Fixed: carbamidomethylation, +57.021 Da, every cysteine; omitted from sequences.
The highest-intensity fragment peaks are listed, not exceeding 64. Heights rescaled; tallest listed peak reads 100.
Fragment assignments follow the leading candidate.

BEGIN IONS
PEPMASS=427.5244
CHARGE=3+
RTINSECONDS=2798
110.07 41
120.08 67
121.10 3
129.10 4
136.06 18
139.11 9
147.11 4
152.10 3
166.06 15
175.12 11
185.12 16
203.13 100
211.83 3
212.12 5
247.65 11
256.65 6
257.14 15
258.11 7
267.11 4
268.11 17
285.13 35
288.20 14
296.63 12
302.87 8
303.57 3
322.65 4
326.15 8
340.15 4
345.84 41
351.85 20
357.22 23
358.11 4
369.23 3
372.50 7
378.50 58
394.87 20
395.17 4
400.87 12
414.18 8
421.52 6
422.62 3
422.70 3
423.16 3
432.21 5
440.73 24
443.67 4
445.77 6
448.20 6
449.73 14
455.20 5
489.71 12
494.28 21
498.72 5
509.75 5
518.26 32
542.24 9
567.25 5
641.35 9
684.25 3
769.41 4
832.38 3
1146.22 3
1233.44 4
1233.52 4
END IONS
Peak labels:
110.07,imm(H)
120.08,imm(F)
175.12,y1
247.65,y4-H3PO4++
257.14,a2
258.11,int. EQ
267.11,int. HE
285.13,b2
288.20,y2
296.63,y4++
357.22,y3-H3PO4
378.50,y8+++
394.87,prec-H3PO4+++
395.17,int. HEQ
414.18,b3
421.52,prec-H2O+++
448.20,b7-H3PO4++
449.73,y7-H3PO4++
455.20,y3
489.71,y7-H2O++
494.28,y4-H3PO4
498.72,y7++
518.26,y8-H3PO4++
542.24,b4
567.25,y8++
641.35,y5-H3PO4
769.41,y6-H3PO4
Possible sequences:
- FHEQFHS[Phospho]LR - near certain, 99%
Chemical formula: C55H78N17O17P | Theoretical neutral mass: 1279.5499 Da | Matched intensity: 54% | Protein: Huntingtin-interacting protein 1-related protein (HIP1R, O75146) | Taxon: Homo sapiens | Precursor neutral mass: 1279.551 Da | Order not fixed by the main ion series: none

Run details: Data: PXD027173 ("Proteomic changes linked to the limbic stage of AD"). Sample source (organism): Homo sapiens. Sample details: material: brain tissue, entorhinal cortex; clinical group: Alzheimer's disease (Braak stage III-IV); extract: Fe(III)-IMAC phosphopeptide enrichment. The digestion used trypsin. Instrument and fragmentation method: Q Exactive HF, HCD.